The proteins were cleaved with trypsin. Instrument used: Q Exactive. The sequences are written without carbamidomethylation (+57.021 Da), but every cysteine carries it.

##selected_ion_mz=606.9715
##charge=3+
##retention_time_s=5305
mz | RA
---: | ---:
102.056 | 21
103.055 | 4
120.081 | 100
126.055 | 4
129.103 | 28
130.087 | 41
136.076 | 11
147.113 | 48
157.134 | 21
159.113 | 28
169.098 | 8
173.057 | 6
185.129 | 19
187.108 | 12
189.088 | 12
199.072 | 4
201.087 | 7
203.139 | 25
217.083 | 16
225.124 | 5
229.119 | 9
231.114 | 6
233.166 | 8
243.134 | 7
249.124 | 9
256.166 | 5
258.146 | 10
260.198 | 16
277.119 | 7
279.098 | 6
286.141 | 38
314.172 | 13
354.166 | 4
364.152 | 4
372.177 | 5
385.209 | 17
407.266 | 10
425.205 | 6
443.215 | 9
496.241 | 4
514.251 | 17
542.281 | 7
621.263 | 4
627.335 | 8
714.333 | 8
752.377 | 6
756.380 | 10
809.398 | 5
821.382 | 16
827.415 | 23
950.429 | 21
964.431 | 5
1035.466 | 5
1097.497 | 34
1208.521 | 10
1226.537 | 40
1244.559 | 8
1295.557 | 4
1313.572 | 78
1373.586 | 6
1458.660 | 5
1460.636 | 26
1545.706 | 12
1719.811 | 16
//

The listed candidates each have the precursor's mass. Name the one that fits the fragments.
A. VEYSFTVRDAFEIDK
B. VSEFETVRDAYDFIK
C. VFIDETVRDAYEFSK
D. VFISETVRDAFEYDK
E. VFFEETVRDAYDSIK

Option B.

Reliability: near certain, 99%
Interpreted peaks:
102.056 → immonium E
120.081 → immonium F
129.103 → y1-H2O
130.087 → y1-NH3
136.076 → immonium Y
147.113 → y1
159.113 → a2
169.098 → b2-H2O
187.108 → b2
260.198 → y2
364.152 → int SEF
407.266 → y3
752.377 → y12++
1719.811 → y14